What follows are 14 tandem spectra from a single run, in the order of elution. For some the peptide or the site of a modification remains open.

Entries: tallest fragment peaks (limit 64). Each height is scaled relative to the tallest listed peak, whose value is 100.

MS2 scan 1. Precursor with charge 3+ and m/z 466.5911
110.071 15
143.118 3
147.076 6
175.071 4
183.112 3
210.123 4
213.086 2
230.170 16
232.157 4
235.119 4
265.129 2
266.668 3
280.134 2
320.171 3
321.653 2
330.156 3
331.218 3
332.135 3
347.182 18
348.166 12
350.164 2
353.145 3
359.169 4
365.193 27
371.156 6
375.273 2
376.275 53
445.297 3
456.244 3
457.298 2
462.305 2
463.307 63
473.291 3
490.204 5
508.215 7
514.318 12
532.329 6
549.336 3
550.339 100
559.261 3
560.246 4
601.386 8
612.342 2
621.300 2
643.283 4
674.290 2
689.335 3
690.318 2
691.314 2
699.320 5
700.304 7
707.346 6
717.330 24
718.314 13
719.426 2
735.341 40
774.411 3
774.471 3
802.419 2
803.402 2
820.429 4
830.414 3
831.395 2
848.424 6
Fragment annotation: no ion series assigned
Proposed sequence: no reliable match

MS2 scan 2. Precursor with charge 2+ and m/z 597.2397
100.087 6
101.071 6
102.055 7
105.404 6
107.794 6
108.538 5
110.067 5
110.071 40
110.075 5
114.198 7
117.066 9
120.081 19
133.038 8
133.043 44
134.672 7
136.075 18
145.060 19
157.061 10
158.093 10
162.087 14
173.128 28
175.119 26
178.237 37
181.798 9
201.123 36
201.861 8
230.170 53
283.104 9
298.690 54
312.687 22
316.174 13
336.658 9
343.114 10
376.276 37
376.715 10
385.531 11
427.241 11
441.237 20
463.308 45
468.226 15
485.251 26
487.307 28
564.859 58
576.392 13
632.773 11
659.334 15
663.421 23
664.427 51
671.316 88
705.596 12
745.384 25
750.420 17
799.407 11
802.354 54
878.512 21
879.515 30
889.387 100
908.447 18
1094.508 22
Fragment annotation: no ion series assigned
Proposed sequence: no peptide assigned

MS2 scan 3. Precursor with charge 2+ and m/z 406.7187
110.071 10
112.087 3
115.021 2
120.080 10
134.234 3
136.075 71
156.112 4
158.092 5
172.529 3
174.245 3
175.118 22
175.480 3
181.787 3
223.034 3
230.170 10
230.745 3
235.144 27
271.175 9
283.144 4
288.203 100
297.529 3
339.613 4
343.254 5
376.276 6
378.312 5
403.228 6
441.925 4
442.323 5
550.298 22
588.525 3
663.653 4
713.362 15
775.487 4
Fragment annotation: no ion series assigned
Proposed sequence: no confident match

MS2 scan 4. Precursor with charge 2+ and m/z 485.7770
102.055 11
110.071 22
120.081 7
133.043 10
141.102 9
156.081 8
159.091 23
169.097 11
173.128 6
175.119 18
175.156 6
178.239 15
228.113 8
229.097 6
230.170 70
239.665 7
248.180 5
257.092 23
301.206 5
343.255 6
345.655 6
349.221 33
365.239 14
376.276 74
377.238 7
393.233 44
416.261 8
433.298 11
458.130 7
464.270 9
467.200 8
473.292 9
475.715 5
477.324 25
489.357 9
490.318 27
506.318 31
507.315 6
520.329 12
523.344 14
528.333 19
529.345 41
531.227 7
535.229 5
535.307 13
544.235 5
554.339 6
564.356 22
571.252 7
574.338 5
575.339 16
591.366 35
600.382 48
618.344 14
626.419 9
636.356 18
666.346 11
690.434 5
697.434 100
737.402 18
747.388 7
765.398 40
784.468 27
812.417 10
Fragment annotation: no ion series assigned
Proposed sequence: no peptide assigned

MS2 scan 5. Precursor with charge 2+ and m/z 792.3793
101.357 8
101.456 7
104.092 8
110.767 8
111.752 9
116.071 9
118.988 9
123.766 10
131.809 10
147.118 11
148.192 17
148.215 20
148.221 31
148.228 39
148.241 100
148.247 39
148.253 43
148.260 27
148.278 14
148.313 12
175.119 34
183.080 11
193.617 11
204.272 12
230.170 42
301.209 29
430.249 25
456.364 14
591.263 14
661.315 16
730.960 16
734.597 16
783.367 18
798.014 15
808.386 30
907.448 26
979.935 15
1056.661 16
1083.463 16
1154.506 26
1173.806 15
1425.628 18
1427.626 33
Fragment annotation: no ion series assigned
Proposed sequence: no confident match

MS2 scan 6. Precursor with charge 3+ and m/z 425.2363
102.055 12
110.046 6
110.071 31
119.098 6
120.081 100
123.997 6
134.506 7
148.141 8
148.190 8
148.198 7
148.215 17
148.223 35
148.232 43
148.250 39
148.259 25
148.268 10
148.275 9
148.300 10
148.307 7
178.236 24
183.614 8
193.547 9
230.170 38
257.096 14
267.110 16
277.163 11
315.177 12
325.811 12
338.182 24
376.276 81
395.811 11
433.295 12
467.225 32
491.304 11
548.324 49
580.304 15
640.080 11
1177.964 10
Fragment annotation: no ion series assigned
Proposed sequence: no peptide assigned

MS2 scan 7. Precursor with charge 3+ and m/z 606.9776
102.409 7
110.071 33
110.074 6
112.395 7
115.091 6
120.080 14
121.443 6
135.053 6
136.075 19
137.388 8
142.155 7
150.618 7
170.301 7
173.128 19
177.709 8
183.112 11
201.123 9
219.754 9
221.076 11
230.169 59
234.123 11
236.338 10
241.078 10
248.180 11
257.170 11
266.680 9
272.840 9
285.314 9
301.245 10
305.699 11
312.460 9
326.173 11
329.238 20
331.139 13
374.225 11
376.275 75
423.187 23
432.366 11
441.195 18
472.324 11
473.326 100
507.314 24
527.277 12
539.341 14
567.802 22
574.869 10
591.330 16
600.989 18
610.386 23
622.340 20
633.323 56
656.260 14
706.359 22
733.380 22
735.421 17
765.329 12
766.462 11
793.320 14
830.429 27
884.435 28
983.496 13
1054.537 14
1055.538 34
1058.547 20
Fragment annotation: no ion series assigned
Proposed sequence: no reliable match

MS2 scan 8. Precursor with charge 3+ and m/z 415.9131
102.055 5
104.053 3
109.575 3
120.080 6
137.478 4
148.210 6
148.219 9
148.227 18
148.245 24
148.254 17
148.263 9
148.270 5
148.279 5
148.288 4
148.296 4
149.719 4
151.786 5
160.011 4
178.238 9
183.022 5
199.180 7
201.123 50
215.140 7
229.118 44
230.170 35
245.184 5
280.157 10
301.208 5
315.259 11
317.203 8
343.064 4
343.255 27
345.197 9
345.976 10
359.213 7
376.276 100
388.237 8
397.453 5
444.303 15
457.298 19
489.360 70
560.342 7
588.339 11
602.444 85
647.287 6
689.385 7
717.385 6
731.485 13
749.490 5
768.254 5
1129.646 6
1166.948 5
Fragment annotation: no ion series assigned
Proposed sequence: not identified

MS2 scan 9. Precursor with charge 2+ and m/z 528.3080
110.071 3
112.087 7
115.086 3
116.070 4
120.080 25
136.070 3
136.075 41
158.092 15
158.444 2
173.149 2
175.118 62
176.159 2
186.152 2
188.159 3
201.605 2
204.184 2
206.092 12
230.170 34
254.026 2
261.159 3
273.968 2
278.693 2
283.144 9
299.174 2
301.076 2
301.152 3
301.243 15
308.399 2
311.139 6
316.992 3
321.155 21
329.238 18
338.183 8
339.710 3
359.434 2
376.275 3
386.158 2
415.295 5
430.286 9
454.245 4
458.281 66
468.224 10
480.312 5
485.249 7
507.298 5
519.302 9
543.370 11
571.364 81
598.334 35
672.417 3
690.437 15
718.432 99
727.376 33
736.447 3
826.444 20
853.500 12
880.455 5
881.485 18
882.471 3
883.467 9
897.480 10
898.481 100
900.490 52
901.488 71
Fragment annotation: no ion series assigned
Proposed sequence: unidentified

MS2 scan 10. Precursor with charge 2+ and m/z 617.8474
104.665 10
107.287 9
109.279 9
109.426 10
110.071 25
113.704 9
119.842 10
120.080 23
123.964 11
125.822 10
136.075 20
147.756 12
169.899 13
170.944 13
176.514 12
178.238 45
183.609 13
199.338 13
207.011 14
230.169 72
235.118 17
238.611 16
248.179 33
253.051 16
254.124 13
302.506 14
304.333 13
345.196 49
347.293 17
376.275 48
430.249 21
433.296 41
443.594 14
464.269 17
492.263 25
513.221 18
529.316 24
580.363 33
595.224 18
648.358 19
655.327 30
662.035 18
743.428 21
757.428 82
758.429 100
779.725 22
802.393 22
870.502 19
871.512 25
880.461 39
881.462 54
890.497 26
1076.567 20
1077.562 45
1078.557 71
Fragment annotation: no ion series assigned
Proposed sequence: unassigned

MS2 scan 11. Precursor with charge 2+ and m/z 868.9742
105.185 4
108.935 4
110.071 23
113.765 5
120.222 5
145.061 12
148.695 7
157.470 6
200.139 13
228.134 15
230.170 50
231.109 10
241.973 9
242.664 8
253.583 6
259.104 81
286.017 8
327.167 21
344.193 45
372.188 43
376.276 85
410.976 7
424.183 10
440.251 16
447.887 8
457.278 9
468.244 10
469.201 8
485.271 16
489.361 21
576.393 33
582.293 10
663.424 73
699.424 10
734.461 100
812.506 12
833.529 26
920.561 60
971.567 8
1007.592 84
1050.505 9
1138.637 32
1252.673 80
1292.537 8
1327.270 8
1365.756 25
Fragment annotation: no ion series assigned
Proposed sequence: unknown

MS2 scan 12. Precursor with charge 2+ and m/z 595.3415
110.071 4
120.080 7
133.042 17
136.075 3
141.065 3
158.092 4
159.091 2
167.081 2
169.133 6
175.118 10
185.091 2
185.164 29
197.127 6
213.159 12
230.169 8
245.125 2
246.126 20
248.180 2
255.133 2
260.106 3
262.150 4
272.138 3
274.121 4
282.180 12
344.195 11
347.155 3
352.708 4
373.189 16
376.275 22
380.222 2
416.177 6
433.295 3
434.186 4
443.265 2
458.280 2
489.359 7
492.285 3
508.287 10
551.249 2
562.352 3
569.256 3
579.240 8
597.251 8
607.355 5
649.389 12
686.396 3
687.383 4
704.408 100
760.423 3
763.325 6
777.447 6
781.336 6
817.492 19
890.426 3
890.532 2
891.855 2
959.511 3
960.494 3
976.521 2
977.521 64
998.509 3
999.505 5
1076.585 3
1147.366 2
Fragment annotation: no ion series assigned
Proposed sequence: unidentified

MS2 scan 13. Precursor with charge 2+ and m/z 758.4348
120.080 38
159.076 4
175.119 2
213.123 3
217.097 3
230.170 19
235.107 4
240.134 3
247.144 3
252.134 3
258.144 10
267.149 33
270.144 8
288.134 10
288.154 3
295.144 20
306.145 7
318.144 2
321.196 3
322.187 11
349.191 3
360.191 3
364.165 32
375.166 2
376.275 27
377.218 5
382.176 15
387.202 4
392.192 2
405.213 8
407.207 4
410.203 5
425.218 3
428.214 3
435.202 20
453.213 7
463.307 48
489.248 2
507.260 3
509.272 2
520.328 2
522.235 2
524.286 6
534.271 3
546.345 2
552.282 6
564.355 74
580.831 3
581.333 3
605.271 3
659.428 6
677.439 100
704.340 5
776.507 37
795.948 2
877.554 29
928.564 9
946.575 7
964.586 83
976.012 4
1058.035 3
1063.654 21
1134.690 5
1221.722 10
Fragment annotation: no ion series assigned
Proposed sequence: unassigned

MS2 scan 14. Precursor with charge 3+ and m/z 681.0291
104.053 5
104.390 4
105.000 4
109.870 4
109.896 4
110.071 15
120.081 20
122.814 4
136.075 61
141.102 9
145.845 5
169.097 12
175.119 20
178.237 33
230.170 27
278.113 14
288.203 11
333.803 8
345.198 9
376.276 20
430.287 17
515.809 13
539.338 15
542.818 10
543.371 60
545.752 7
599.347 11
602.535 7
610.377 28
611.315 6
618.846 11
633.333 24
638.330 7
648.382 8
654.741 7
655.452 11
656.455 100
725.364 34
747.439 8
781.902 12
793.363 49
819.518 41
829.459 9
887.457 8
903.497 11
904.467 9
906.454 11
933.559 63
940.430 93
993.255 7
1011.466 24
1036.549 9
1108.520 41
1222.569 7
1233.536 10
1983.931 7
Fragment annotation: no ion series assigned
Proposed sequence: no reliable match

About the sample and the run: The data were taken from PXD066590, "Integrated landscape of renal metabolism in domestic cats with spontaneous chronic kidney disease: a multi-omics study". Source organism: Felis catus. Sample conditions: material: kidney medulla. Protein cleavage by trypsin. Source instrument: Orbitrap Fusion Lumos.